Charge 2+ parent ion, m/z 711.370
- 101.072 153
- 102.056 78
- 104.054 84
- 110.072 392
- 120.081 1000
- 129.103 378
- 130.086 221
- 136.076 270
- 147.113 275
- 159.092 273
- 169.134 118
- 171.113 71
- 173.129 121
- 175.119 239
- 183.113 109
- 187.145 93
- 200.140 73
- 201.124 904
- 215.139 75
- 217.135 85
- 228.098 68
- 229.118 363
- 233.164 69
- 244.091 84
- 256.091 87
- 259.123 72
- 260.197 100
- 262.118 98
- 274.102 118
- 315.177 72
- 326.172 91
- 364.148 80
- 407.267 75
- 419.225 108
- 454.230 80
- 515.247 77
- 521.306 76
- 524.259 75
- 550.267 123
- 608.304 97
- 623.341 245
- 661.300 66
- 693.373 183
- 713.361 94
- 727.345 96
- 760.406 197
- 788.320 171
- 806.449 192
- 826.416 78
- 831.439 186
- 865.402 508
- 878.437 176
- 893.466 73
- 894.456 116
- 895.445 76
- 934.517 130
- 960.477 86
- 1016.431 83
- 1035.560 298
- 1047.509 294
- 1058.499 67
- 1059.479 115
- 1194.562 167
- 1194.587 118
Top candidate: DGTLTQLNVAFSR, 99%
Elemental formula: C61H100N18O21
Monoisotopic mass: 1420.7310 Da
Matched intensity: 22%
Backbone bonds with an ion: 6 of 12
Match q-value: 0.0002
From protein: Cytochrome p450 oxidoreductase (POR, A0AC11CHD9)
Protein's organism: Ovis aries
Precursor neutral mass: 1420.725 Da
Ion assignments: 101.072 is imm Q, 120.081 is imm F, 175.119 is y1, 256.091 is b3-H2O, 274.102 is b3, 693.373 is y6, 806.449 is y7, 934.517 is y8, 1035.560 is y9
Probable co-eluting peptide: DLFSEAHSEFLK [z=2] - 147.113 is y1, 229.118 is b2, 260.197 is y2, 407.267 is y3, 623.341 is y5, 831.439 is y7, 960.477 is y8, 1016.431 is b9, 1047.509 is y9, 1194.587 is y10

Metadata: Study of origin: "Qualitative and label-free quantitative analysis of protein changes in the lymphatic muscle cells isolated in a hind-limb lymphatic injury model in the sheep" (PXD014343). Sample: Ovis aries. Proteolysis: trypsin. The instrument in this experiment was Q Exactive.